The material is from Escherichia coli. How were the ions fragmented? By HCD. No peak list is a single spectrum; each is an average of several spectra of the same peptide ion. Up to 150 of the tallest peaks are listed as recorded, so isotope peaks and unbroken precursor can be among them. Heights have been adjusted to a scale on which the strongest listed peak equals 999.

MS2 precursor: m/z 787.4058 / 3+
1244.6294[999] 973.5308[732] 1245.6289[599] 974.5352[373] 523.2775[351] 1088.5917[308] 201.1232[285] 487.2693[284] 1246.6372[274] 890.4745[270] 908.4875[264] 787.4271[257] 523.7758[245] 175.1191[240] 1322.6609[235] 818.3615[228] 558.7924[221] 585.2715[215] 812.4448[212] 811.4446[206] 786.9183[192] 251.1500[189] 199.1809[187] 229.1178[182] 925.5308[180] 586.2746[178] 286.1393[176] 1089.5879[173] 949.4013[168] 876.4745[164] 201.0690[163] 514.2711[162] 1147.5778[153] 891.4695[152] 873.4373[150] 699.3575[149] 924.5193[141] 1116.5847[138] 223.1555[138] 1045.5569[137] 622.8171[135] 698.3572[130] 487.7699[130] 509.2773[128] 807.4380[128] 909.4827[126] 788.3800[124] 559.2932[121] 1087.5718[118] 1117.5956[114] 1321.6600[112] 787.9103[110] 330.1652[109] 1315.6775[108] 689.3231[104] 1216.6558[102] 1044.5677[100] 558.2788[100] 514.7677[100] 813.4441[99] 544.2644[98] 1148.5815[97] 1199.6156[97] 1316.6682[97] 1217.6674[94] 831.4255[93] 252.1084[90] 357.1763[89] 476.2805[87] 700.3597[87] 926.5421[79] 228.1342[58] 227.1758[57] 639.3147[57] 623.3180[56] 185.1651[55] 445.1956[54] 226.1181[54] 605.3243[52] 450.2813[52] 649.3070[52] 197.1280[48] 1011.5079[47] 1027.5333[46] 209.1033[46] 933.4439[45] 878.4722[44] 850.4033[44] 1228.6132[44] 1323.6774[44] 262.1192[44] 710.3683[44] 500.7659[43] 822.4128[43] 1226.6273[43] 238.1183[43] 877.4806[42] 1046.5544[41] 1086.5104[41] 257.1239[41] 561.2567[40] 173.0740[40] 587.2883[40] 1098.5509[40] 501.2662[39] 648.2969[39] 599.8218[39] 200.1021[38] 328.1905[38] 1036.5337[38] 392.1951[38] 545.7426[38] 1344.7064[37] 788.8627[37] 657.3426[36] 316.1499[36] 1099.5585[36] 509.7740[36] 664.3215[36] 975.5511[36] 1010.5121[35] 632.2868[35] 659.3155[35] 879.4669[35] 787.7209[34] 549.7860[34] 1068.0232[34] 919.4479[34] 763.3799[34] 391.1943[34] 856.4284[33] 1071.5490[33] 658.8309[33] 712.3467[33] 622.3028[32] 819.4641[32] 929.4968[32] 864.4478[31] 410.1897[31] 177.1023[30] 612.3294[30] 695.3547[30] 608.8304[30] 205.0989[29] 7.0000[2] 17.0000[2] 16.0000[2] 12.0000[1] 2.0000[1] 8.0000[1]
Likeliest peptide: LLNHSELTHAPCAPGTLETLSR, 99%
PTMs: none
Molecular formula: C101H166N30O33S
Monoisotopic mass: 2359.1954 Da
Share of listed intensity explained: 57%
Backbone bonds with an ion: 14 of 21
Protein: Serine/threonine kinase YeaG (yeaG, P0ACY3)
Location: 345-366
Fragment matches: 173.0740: PC-CO internal | 175.1191: y1 | 199.1809: a2 | 201.0690: PC internal | 201.1232: LS internal | 209.1033: HA internal | 226.1181: APG internal | 227.1758: b2 | 228.1342: LN internal | 252.1084: NH internal | 330.1652: SEL internal | 476.2805: y4 | 487.2693: y9^2 | 487.7699: y9^2 13C | 514.2711: b9-H2O^2 | 514.7677: b9-H2O^2 13C | 523.2775: b9^2 | 523.7758: b9^2 13C | 549.7860: b10-H2O^2 | 558.7924: b10^2 | 559.2932: b10^2 13C | 605.3243: y5 | 622.8171: y12^2 | 623.3180: y12^2 13C | 658.8309: b12^2 | 807.4380: b7 | 819.4641: y7 | 876.4745: y8 | 877.4806: y8 13C | 878.4722: y8 13C2 | 879.4669: y8 13C3 | 890.4745: b8-H2O | 891.4695: b8-H2O 13C | 908.4875: b8 | 909.4827: b8 13C | 933.4439: y18-NH3^2 | 973.5308: y9 | 974.5352: y9 13C | 975.5511: y9 13C2 | 1010.5121: y19^2 | 1027.5333: b9-H2O | 1044.5677: y10 | 1045.5569: b9 | 1046.5544: b9 13C | 1088.5917: a10 | 1089.5879: a10 13C | 1098.5509: b10-H2O | 1099.5585: b10-H2O 13C | 1116.5847: b10 | 1117.5956: b10 13C | 1147.5778: y11 | 1148.5815: y11 13C | 1226.6273: y12-H2O | 1244.6294: y12 | 1245.6289: y12 13C | 1246.6372: y12 13C2 | 1315.6775: y13 | 1316.6682: y13 13C